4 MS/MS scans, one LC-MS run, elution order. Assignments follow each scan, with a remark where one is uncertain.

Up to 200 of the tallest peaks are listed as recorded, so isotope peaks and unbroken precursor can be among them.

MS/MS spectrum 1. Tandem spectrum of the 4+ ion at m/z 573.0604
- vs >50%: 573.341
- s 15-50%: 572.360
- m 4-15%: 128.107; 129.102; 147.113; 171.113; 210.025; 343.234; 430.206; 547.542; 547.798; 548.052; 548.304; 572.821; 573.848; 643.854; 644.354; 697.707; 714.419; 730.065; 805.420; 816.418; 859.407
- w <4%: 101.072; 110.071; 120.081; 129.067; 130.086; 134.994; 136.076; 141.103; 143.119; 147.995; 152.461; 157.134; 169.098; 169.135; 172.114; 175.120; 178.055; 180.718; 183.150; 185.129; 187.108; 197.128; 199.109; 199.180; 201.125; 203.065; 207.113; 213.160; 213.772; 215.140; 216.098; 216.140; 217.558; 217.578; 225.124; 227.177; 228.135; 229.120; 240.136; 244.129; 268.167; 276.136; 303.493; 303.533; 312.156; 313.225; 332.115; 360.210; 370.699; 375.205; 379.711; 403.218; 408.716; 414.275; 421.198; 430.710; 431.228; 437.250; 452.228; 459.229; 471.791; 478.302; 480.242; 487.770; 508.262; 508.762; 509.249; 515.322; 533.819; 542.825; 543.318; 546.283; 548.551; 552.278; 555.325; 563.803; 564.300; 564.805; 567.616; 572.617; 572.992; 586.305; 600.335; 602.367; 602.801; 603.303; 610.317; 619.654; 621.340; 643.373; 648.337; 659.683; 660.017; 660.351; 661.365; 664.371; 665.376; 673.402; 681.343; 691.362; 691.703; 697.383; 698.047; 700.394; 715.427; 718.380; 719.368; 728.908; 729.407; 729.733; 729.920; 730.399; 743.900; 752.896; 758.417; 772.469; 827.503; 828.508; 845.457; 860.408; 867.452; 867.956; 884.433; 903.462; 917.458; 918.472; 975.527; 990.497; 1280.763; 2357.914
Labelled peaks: immonium Q = 101.072 | y1-H2O = 129.102 | y1-NH3 = 130.086 | immonium Y = 136.076 | y1 = 147.113 | a2 = 171.113 | a2 M+1 = 172.114 | b2 = 199.109 | internal-APV = 268.167 | internal-KIA = 313.225 | y3 = 343.234 | y4 = 414.275 | y9++ = 478.302 | y5 = 515.322 | y10-H2O++ = 533.819 | y10++ = 542.825 | b5 = 555.325 | y11++ = 600.335 | b12++ = 602.801 | b12++ M+1 = 603.303 | y18+++ = 621.340 | y6 = 643.373 | y12++ = 643.854 | y12++ M+1 = 644.354 | y19+++ = 659.683 | y19+++ M+1 = 660.017 | y19+++ M+2 = 660.351 | y20+++ = 697.383 | y13++ = 700.394 | y7 = 714.419 | y7 M+1 = 715.427 | y14++ = 728.908 | y14++ M+1 = 729.407 | y21+++ = 729.733 | y21+++ M+1 = 730.065 | y21+++ M+2 = 730.399 | y8 = 827.503 | y8 M+1 = 828.508 | y17++ = 867.452 | y17++ M+1 = 867.956
Assignment: TPIDKGGYGLSDEKIAQTAPVK selected as M+1
ID confidence: 99%
Runners-up: none
Share of listed intensity explained: 23% | Cleavages seen: 18 of 21 | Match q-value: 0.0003 | Protein: Aconitate hydratase (acnA, A0ABT6TQS6)

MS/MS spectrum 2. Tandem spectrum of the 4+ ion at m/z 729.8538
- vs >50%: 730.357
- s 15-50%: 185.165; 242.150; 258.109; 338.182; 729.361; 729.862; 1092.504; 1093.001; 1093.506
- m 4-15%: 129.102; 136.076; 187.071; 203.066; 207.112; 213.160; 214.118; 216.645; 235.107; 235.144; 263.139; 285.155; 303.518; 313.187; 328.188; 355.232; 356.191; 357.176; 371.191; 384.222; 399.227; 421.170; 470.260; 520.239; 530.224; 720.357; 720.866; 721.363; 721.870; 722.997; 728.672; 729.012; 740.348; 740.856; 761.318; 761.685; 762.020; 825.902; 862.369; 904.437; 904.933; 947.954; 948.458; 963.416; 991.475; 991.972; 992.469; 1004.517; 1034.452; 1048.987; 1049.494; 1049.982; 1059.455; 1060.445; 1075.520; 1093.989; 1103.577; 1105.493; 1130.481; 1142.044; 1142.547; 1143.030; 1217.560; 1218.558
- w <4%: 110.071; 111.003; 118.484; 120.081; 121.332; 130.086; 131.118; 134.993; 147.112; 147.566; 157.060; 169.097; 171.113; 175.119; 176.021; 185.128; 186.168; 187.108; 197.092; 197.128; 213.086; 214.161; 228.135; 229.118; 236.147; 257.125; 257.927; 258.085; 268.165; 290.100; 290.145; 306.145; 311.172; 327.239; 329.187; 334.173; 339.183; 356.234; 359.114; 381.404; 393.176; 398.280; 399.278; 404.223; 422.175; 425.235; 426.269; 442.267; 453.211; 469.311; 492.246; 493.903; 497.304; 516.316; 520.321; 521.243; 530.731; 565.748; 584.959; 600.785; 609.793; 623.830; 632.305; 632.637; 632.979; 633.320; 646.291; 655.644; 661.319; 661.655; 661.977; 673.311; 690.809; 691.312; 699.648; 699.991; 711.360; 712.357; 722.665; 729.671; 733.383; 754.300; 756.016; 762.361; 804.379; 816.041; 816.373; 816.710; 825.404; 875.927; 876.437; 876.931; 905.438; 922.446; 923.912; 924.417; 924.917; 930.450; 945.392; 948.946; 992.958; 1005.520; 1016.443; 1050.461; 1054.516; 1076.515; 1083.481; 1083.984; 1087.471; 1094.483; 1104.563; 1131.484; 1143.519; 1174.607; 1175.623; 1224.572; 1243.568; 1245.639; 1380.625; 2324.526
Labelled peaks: immonium H = 110.071 | immonium F = 120.081 | immonium Y = 136.076 | y1 = 175.119 | internal-DAA = 258.109 | internal-SDS = 290.100 | internal-FVS = 334.173 | y2 = 338.182 | y2 M+1 = 339.183 | internal-IDAA = 371.191 | y3 = 453.211 | y13+++ = 493.903 | y9++ = 530.224 | y9++ M+1 = 530.731 | y10++ = 565.748 | y18+++ = 632.305 | y18+++ M+1 = 632.637 | y19+++ = 661.319 | y19+++ M+1 = 661.655 | y12++ = 690.809 | y12++ M+1 = 691.312 | y20+++ = 699.648 | y13++ = 740.348 | y13++ M+1 = 740.856 | y6 = 754.300 | y22+++ = 761.685 | y22+++ M+1 = 762.020 | y22+++ M+2 = 762.361 | y15++ = 825.404 | y15++ M+1 = 825.902 | y16++ = 875.927 | y17++ = 904.437 | y17++ M+1 = 904.933 | y17++ M+2 = 905.438 | y18++ = 947.954 | y18++ M+1 = 948.458 | y19++ = 991.475 | y19++ M+1 = 991.972 | y19++ M+2 = 992.469 | y20++ = 1048.987 | y20++ M+1 = 1049.494 | y9 = 1059.455 | y21-H2O++ = 1083.481 | y21-H2O++ M+1 = 1083.984 | y21++ = 1092.504 | y21++ M+1 = 1093.001 | y21++ M+2 = 1093.506 | y10 = 1130.481 | y10 M+1 = 1131.484 | y22++ = 1142.044 | y22++ M+1 = 1142.547 | y11 = 1243.568 | y12 = 1380.625
Assignment: IIDAAFVSDSSGTGIVHIAPAHGEDDYR selected as M+3
ID confidence: 90%
Runners-up: none
Share of listed intensity explained: 31% | Cleavages seen: 17 of 27 | Protein: Isoleucine--tRNA ligase (ileS, A0ABT6TJS1)

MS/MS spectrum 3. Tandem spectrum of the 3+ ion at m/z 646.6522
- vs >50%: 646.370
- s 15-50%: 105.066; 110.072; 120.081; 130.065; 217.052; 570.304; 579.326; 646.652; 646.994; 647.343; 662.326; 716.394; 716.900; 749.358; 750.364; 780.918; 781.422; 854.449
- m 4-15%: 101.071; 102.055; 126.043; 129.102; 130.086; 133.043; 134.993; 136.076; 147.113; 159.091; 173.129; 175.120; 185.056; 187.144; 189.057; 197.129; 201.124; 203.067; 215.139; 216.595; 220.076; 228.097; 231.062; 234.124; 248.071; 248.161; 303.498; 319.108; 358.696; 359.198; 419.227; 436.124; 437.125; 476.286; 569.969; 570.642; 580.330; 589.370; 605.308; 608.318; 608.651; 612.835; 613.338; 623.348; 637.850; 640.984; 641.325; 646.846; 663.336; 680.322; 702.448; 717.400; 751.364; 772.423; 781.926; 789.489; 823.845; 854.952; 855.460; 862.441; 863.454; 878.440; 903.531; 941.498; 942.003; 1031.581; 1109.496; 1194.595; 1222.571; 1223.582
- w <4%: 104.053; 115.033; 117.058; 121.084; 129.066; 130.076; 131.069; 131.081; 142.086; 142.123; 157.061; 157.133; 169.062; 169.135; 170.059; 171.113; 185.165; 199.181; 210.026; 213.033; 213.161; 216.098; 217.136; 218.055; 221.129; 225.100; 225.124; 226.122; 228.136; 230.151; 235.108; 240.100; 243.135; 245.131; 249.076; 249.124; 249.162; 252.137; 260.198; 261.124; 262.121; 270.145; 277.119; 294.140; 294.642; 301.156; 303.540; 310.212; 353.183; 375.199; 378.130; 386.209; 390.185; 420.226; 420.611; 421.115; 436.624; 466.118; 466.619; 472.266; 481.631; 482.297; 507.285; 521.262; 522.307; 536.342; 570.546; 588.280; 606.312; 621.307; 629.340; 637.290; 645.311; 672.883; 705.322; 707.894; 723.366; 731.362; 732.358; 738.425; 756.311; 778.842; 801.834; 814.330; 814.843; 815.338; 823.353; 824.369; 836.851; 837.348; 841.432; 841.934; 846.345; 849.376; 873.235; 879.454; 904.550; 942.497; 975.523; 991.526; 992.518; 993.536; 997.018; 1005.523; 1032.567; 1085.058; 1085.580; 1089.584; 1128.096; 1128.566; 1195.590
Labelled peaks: immonium E = 102.055 | immonium H = 110.072 | immonium F = 120.081 | immonium F M+1 = 121.084 | y2-NH3++ = 130.076 | y1 = 175.120 | a2 = 203.067 | b2 = 231.062 | y6++ = 358.696 | y6++ M+1 = 359.198 | b3 = 378.130 | y4 = 522.307 | y14+++ = 569.969 | y14+++ M+1 = 570.304 | y14+++ M+2 = 570.642 | y5 = 579.326 | y5 M+1 = 580.330 | y15+++ = 608.318 | y15+++ M+1 = 608.651 | y10++ = 623.348 | prec-NH3+++ = 640.984 | prec+++ = 646.652 | y11++ = 672.883 | b11++ = 680.322 | y13++ = 780.918 | y13++ M+1 = 781.422 | y13++ M+2 = 781.926 | b7 = 849.376 | y14++ = 854.449 | y14++ M+1 = 854.952 | y14++ M+2 = 855.460 | y9 = 1089.584 | b9 = 1109.496 | b10 = 1222.571 | b10 M+1 = 1223.582
Assignment: DDFESVRP(+15.99)FIHGFVTR
ID confidence: 75%
Runners-up: none

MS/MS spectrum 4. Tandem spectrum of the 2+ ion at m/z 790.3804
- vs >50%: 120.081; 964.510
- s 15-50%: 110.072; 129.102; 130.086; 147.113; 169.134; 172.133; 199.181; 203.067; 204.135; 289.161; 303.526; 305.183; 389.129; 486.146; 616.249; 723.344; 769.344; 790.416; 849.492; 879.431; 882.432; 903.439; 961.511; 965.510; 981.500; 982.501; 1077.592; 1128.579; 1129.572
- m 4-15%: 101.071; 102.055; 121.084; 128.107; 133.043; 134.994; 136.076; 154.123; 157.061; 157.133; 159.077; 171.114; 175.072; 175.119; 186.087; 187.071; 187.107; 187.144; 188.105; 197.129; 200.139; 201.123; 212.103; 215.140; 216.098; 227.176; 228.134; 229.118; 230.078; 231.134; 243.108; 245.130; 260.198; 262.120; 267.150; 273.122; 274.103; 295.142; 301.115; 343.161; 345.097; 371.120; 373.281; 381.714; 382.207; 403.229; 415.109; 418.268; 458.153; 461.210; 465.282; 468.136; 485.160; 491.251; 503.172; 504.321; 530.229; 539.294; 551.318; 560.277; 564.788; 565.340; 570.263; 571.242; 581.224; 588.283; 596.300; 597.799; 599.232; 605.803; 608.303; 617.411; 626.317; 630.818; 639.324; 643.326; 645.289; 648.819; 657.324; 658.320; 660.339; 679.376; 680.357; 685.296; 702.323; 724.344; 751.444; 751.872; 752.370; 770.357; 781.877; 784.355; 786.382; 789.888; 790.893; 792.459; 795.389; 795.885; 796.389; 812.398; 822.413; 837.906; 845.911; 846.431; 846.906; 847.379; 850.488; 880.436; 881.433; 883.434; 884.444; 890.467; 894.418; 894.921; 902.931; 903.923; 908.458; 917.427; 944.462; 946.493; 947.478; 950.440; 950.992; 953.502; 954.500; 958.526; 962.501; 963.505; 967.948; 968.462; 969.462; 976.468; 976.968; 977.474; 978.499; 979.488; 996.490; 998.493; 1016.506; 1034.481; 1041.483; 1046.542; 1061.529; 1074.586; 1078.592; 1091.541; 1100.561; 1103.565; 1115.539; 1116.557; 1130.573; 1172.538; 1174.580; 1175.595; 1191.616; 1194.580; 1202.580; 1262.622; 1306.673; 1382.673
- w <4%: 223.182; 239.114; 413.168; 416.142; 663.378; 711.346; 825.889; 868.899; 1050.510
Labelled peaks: immonium F = 120.081 | immonium F M+1 = 121.084 | y1-H2O = 129.102 | y1-NH3 = 130.086 | y1 = 147.113 | a2 = 175.072 | y2-NH3 = 187.107 | b2 = 203.067 | y2 = 204.135 | b3 = 274.103 | internal-ADN = 301.115 | y3 = 305.183 | internal-DNL = 343.161 | b4-H2O = 371.120 | b4 = 389.129 | internal-DADN = 416.142 | y4 = 418.268 | b5-H2O = 485.160 | b5-NH3 = 486.146 | b5 = 503.172 | y10++ = 539.294 | y5 = 565.340 | b6-NH3 = 599.232 | b6 = 616.249 | y6 = 679.376 | y13-H2O++ = 680.357 | prec-NH3++ = 781.877 | y7 = 792.459 | y8 = 849.492 | y9-H2O = 946.493 | y9-NH3 = 947.478 | y9 = 964.510 | y9 M+1 = 965.510 | y10 = 1077.592 | y10 M+1 = 1078.592 | y12 = 1306.673
Assignment: SDADNLDGLNFLTGK
ID confidence: 99%
Runners-up: none
Share of listed intensity explained: 32% | Cleavages seen: 13 of 14 | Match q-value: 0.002 | Protein: Glucose-6-phosphate isomerase (pgi, A0ABT6TK46)

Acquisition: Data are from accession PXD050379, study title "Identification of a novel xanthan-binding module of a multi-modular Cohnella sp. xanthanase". The sample under study is from Cohnella sp. The protease here was trypsin. These are HCD spectra acquired on Q Exactive HF.